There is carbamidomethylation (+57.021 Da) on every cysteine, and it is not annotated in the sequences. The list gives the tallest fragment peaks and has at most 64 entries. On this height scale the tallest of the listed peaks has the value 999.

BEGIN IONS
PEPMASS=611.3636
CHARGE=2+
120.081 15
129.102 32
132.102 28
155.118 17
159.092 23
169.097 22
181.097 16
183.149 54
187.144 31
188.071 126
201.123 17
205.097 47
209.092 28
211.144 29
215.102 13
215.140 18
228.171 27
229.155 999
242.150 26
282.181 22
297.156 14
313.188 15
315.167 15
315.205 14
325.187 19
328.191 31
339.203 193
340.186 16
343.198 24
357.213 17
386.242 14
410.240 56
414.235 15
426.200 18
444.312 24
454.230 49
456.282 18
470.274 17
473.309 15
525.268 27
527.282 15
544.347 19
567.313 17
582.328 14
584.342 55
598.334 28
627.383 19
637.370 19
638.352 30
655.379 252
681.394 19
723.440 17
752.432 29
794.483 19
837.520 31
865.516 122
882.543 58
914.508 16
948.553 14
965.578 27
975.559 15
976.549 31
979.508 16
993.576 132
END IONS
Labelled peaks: 132.10 -> y1 +L | 229.16 -> y2 +P | 357.21 -> y3 +Q | 343.20 -> b3 +KDV | 456.28 -> b4 +L | 584.34 -> b5 +Q | 655.38 -> b6 +A | 328.19 -> b6 2+ | 752.43 -> b7 +P | 865.52 -> b8 +L | 993.58 -> b9 +Q | 211.14 -> y2-H2O | 339.20 -> y3-H2O | 340.19 -> y3-NH3 | 325.19 -> b3-H2O | 567.31 -> b5-NH3 | 637.37 -> b6-H2O | 638.35 -> b6-NH3 | 975.56 -> b9-H2O | 976.55 -> b9-NH3 | 315.21 -> a3 | 627.38 -> a6 | 837.52 -> a8 | 965.58 -> a9 | 169.10 -> AP internal | 215.10 -> DV internal | 242.15 -> LQ internal | 282.18 -> APL internal | 297.16 -> QAP internal | 313.19 -> LQA internal | 410.24 -> LQAP internal
Leading candidate: KDVLQAPLQPL (confidence 99%)
Monoisotopic mass: 1220.7129 Da
Share of listed intensity explained: 73%
Backbone bonds with an ion: 8 of 10
Protein: Protein arginine N-methyltransferase 5 (prmt-5, P46580)
Position in protein: 357-367
Neutral mass: 1220.713 Da

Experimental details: The sample under study is from Caenorhabditis elegans. Recorded for this sample: strain: syp-4::ha(ie29); gfp::cosa-1(meIs8); genotype: HA-tagged SYP-4, GFP-tagged COSA-1; material: meiotic nuclei from germline; time: young adult (48 hours after L1); medium: peptone-enriched nematode growth medium with E. coli OP50; treatment: bait: anti-HA antibody (SYP-4::HA); extract: anti-HA immunoprecipitation, in-gel digestion. Proteins were cut into peptides with chymotrypsin.